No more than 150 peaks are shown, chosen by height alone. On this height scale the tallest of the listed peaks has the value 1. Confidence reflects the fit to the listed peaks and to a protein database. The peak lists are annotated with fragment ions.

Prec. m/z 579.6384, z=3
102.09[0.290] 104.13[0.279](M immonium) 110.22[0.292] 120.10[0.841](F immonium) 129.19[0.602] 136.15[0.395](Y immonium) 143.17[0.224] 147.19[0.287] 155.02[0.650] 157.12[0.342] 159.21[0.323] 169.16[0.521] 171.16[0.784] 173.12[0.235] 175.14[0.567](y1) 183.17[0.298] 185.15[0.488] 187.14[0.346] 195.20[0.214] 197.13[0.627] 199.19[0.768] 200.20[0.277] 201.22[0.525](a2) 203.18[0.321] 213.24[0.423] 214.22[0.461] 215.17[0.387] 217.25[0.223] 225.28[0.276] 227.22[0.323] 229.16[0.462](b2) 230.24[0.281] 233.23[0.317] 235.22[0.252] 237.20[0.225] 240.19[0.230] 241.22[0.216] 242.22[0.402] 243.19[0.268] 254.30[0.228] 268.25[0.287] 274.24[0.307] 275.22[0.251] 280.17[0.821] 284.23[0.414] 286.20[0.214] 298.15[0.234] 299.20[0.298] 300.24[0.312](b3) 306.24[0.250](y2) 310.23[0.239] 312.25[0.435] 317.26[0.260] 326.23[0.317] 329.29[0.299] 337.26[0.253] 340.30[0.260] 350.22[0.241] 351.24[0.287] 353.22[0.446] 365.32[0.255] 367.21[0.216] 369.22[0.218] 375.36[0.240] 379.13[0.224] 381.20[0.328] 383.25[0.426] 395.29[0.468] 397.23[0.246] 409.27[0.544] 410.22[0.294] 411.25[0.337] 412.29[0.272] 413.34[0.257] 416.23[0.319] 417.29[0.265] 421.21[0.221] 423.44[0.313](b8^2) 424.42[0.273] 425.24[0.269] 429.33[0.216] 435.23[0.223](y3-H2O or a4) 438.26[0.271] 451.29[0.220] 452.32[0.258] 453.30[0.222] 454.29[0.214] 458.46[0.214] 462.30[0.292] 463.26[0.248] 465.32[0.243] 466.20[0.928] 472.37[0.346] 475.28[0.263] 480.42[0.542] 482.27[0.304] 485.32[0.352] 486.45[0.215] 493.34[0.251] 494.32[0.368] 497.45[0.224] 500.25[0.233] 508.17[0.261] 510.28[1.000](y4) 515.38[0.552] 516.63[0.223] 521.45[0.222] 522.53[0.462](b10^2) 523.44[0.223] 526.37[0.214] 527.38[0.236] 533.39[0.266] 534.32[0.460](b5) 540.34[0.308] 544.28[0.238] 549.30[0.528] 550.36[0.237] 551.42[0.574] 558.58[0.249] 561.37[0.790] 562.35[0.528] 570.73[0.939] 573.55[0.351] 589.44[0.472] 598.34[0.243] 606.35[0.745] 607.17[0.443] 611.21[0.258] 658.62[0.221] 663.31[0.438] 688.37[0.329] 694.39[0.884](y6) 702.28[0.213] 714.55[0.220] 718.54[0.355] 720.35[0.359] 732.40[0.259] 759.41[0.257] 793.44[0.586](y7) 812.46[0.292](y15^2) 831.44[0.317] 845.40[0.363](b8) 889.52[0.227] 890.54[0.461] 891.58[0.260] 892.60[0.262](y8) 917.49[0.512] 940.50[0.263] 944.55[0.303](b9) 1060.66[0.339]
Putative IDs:
1. IDAYAPDVVVLAGFMR	firm
Mods: none
Molecular formula: C80H125N19O22S
Calculated monoisotopic mass: 1735.8967 Da
Error: -1.9 ppm
Explained intensity: 16%
Residues the ladder does not order: Y4-A5, P6-V8, L11-A12, G13-F14

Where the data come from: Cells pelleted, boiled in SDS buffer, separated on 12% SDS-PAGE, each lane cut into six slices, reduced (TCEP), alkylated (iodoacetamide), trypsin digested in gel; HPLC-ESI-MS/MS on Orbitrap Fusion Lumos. Conditions of this sample: organism: Salmonella enterica serovar Typhimurium; material: cells; medium: M9CA medium with glucose. The digest was prepared with trypsin. The spectra were recorded on Orbitrap Fusion Lumos. Expect fragment mass errors of up to 0.5 m/z.